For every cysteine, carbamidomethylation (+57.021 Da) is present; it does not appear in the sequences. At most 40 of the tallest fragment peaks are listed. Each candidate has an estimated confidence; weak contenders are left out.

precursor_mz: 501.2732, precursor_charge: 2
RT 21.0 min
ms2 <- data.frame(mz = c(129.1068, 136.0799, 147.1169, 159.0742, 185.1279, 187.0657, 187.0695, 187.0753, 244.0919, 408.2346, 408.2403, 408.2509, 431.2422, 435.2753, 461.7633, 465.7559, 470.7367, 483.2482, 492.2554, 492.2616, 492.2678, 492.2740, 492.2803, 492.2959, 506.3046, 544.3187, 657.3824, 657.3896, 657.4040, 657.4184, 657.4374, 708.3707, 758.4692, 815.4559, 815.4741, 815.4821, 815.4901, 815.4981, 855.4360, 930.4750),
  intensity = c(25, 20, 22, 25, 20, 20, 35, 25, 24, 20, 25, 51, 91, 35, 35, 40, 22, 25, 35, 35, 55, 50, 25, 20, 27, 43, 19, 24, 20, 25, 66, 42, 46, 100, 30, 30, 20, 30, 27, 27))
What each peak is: 431.24 y(3); 544.32 y(4); 657.40 y(5); 758.47 y(6); 815.47 y(7); 408.24 y(7)++; 465.76 y(8)++; 187.07 b(2); 244.09 b(3); 708.37 b(7); 855.44 b(8); 159.07 a(2); 492.27 precursor-H2O++
Putative peptide: ADGTLIHFK
Reliability: 0.99
Chemical formula: C46H72N12O13
Matched intensity: 37%
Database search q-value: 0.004
Stretches of unproven order: none

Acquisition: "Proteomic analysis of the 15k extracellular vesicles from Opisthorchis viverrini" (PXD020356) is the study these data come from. Sample from Opisthorchis viverrini. Sample conditions: material: extracellular vesicles pelleting at 15,000 g (microvesicles); extract: EV cargo (luminal) proteins. Digested with trypsin. Acquisition instrument: TripleTOF 6600.